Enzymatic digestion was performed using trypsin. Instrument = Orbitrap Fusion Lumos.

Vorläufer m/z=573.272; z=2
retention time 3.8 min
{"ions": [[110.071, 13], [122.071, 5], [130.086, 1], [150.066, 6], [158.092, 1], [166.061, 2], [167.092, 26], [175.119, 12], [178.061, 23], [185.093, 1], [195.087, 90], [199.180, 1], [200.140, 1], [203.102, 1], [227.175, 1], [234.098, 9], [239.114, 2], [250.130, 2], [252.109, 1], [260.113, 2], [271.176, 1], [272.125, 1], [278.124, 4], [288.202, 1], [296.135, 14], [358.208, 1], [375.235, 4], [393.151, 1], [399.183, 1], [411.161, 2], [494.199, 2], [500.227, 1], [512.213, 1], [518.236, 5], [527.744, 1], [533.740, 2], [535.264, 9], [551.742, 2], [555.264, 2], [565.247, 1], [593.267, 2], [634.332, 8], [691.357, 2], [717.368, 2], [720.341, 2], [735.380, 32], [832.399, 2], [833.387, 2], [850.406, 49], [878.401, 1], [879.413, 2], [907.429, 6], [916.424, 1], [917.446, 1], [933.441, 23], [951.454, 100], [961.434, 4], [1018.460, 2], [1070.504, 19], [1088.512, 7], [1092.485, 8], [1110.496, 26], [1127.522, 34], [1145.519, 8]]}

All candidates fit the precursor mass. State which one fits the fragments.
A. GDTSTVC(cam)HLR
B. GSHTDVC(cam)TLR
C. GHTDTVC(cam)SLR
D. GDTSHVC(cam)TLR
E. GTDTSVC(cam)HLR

Final answer: C, GHTDTVC(cam)SLR. Matched b and y ions per candidate: 3 for A, 3 for B, 13 for C, 3 for D and 3 for E.

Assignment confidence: 99%
Peak assignments: 110.071 (immonium H), 158.092 (y1-NH3), 167.092 (a2), 175.119 (y1), 195.087 (b2), 239.114 (internal-HT), 271.176 (y2-NH3), 278.124 (b3-H2O), 288.202 (y2), 296.135 (b3), 358.208 (y3-NH3), 375.235 (y3), 393.151 (b4-H2O), 411.161 (b4), 494.199 (b5-H2O), 512.213 (b5), 518.236 (y4-NH3), 535.264 (y4), 593.267 (b6-H2O), 634.332 (y5), 717.368 (y6-H2O), 735.380 (y6), 832.399 (y7-H2O), 833.387 (y7-NH3), 850.406 (y7), 933.441 (y8-H2O), 951.454 (y8), 1070.504 (y9-H2O), 1088.512 (y9)